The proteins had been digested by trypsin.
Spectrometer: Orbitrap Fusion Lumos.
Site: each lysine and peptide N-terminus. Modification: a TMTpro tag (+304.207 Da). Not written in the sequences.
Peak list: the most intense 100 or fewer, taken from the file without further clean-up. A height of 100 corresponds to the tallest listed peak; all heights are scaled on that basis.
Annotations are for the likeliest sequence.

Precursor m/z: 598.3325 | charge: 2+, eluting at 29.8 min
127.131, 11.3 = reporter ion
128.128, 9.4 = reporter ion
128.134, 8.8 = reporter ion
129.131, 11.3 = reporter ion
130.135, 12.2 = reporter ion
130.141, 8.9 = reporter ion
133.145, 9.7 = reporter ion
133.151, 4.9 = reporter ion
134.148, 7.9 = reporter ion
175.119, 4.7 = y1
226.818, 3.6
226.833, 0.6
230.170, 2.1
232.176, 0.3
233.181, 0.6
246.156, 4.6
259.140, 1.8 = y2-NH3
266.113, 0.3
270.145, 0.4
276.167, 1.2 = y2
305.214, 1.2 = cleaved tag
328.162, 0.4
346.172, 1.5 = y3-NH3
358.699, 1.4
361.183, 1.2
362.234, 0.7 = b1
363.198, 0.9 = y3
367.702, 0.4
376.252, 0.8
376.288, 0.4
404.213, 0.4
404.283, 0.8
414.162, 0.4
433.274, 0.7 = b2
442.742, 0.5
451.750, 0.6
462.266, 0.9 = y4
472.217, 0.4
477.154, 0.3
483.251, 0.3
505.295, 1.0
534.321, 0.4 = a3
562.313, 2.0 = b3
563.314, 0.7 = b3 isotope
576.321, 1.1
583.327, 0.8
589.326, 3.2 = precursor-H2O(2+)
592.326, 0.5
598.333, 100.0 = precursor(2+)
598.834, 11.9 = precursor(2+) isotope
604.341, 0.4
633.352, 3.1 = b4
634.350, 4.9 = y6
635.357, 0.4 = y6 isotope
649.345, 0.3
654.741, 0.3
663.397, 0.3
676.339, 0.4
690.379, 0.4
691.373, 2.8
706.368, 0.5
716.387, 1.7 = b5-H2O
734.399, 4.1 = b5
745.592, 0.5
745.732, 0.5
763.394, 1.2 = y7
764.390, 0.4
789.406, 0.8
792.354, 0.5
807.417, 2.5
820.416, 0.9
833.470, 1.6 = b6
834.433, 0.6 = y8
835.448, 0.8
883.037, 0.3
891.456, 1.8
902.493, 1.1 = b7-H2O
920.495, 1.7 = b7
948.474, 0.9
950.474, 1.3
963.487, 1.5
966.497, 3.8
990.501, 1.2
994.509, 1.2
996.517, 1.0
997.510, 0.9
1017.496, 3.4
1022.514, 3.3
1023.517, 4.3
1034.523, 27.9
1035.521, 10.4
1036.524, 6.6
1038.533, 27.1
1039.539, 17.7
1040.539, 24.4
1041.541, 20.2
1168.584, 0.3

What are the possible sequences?
GAEATVSTR (99%)
Likely co-fragmented peptide: VSATGDDAR, 2+, precursor 598.32. Ions: 246.156 -> y2; 361.183 -> y3; 663.397 -> b4; 835.448 -> b6; 950.474 -> b7